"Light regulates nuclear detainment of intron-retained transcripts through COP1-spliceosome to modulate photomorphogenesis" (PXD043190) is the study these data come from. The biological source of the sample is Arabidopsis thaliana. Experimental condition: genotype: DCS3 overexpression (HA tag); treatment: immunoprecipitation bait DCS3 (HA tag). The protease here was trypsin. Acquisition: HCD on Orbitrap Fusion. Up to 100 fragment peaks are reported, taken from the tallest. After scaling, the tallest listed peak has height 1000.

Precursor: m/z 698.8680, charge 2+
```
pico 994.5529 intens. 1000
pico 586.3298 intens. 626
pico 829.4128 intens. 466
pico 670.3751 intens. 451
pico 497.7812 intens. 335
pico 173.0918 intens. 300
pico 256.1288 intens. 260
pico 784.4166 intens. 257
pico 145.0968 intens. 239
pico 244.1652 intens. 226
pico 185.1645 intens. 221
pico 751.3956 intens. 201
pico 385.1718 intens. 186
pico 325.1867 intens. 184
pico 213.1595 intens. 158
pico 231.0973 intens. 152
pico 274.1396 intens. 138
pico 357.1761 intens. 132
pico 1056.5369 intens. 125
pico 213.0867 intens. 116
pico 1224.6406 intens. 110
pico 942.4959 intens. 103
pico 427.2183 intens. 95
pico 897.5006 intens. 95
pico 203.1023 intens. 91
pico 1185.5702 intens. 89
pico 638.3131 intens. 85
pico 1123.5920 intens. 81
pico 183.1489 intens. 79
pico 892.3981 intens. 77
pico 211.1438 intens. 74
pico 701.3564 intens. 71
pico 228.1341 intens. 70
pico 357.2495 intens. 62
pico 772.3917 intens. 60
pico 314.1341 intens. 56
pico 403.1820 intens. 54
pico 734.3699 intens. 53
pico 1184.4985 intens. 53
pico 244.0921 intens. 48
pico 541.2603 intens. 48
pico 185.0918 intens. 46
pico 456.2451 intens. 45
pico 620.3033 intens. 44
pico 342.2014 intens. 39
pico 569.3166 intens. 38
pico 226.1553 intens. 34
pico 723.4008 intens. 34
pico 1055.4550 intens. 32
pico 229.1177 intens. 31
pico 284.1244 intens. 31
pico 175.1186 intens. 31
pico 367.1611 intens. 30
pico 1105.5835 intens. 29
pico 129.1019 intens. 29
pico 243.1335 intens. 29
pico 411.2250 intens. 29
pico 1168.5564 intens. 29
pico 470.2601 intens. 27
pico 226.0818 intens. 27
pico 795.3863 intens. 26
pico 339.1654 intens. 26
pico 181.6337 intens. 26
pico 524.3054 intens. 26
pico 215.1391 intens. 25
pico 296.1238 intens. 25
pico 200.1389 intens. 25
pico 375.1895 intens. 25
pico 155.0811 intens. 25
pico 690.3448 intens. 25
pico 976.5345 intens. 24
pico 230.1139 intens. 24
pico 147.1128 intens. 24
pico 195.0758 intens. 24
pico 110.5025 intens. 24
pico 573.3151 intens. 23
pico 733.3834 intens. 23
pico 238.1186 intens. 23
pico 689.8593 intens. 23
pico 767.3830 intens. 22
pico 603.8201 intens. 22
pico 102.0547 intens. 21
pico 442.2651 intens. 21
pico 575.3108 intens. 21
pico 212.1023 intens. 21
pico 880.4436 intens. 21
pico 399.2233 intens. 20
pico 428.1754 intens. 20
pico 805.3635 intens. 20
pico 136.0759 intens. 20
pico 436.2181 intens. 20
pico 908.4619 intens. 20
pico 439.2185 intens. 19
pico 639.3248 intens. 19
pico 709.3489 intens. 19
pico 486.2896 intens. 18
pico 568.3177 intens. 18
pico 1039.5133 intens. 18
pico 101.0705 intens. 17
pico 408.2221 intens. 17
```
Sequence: TATEPLNPSELPK
Reliability: 99%
Elemental formula: C61H101N15O22
Calculated monoisotopic mass: 1395.7246 Da
Precursor mass error: -2.2 ppm
Bond coverage: 11 of 12
Observed mass: 1395.721 Da
Order not shown by the fragments: T1-A2
Interpreted peaks: 147.1128 y1; 244.1652 y2; 357.2495 y3; 486.2896 y4; 573.3151 y5; 670.3751 y6; 784.4166 y7; 897.5006 y8; 994.5529 y9; 497.7812 y9++; 1123.5920 y10; 1224.6406 y11; 173.0918 b2; 274.1396 b3; 403.1820 b4; 129.1019 y1-H2O; 226.1553 y2-H2O; 767.3830 y7-NH3; 976.5345 y9-H2O; 1105.5835 y10-H2O; 603.8201 y11-H2O++; 155.0811 b2-H2O; 256.1288 b3-H2O; 385.1718 b4-H2O; 709.3489 b7-H2O; 145.0968 a2; 375.1895 a4; 689.8593 precursor-H2O++; 690.3448 precursor-NH3++; 183.1489 internal PL-CO; 185.0918 internal PS; 200.1389 internal LN-CO; 203.1023 internal TE-CO; 211.1438 internal PL; 212.1023 internal NP; 213.0867 internal TE-H2O; 215.1391 internal EL-CO; 228.1341 internal LN; 231.0973 internal TE; 243.1335 internal EL; 296.1238 internal PSE-H2O; 314.1341 internal PSE; 325.1867 internal PLN; 427.2183 internal PSEL; 428.1754 internal NPSE; 638.3131 internal PLNPSE; 102.0547 immonium E
Probable second peptide in the scan: VLENLGADPSNIR/2 at m/z 699.37, with 175.1186 y1; 213.1595 b2; 342.2014 b3; 456.2451 b4; 586.3298 y5; 701.3564 y6; 772.3917 y7; 829.4128 y8; 942.4959 y9; 1056.5369 y10